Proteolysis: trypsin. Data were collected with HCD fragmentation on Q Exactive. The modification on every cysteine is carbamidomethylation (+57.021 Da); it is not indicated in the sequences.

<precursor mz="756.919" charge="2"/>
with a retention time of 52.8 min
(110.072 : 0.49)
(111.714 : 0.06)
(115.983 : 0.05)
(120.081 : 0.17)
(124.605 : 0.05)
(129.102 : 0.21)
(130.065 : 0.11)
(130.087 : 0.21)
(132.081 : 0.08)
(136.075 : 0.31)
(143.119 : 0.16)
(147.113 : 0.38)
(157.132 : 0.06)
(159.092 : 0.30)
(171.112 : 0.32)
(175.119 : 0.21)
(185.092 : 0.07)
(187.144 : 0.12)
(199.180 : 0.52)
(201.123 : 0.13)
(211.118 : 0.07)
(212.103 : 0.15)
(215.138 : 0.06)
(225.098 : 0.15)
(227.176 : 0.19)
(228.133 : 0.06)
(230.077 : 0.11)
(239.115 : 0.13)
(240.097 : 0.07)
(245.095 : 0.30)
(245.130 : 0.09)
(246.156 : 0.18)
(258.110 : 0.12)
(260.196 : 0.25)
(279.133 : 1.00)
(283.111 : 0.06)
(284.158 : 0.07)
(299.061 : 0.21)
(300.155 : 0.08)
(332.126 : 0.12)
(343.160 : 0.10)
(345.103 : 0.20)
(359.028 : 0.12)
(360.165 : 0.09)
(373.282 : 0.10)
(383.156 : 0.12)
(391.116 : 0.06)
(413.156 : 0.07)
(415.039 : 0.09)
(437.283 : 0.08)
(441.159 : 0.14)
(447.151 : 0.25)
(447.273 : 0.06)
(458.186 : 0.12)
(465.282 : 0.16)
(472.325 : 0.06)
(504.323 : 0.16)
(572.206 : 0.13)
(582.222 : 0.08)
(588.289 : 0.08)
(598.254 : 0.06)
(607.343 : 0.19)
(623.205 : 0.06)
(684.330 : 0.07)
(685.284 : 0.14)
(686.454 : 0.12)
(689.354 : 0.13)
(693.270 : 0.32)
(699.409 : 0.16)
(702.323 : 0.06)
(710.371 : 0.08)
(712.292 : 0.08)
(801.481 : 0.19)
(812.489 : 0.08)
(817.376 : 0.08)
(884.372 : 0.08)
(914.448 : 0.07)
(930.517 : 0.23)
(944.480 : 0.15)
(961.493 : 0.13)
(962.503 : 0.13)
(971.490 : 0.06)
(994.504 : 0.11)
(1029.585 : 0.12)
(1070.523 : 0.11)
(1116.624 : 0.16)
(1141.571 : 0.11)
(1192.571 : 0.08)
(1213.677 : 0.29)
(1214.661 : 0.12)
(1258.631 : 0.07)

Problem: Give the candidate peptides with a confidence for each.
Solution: VAEPSVEDTIAILR (0.99)

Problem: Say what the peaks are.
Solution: 175.119 [y1 +R]; 472.325 [y4 +AIL]; 686.454 [y6 +TI]; 801.481 [y7 +D]; 930.517 [y8 +E]; 1029.585 [y9 +V]; 1116.624 [y10 +S]; 1213.677 [y11 +P]; 607.343 [y11++]; 171.112 [b2 +VA]; 300.155 [b3 +E]; 143.119 [a2]